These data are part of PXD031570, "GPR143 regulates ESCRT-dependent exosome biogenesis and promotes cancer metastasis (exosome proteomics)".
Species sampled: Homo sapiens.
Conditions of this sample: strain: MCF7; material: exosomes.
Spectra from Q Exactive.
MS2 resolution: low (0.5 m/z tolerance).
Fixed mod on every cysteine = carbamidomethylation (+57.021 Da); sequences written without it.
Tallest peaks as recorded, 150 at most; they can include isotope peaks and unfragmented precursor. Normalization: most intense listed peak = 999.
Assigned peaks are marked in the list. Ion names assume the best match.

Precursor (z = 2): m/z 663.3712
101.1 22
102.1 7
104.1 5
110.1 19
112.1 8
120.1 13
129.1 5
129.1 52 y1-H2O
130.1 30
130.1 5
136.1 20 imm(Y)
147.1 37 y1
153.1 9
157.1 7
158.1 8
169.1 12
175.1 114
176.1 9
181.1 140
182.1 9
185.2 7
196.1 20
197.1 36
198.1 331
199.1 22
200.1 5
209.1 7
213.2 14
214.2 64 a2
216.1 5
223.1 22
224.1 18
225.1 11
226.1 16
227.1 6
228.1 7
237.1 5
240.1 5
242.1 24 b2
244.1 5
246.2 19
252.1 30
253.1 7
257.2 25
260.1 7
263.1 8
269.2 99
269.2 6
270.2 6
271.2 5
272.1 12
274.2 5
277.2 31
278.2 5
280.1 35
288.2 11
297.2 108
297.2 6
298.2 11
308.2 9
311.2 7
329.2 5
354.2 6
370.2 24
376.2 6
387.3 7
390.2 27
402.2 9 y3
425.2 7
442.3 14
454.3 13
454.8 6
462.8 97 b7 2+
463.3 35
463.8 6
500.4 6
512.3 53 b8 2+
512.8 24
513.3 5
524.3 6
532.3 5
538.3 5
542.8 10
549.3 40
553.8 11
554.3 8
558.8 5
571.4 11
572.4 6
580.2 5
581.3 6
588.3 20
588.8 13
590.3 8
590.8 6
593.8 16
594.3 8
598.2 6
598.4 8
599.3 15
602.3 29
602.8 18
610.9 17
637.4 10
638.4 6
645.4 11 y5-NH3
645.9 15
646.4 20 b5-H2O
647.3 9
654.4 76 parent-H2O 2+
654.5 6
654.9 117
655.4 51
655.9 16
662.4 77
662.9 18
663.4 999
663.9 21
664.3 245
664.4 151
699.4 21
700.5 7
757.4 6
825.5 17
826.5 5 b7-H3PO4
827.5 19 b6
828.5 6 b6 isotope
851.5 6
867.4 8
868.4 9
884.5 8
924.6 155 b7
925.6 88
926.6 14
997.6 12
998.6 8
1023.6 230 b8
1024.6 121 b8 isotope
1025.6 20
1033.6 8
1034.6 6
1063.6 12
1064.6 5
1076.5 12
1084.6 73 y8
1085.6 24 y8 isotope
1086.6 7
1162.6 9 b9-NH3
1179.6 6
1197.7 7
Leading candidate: LQLKT[Phospho]YPVRK, probability 85%
Error: +0.8 ppm
Share of listed intensity explained: 22%
Cleavages seen: 5 of 9
Precursor neutral mass: 1324.728 Da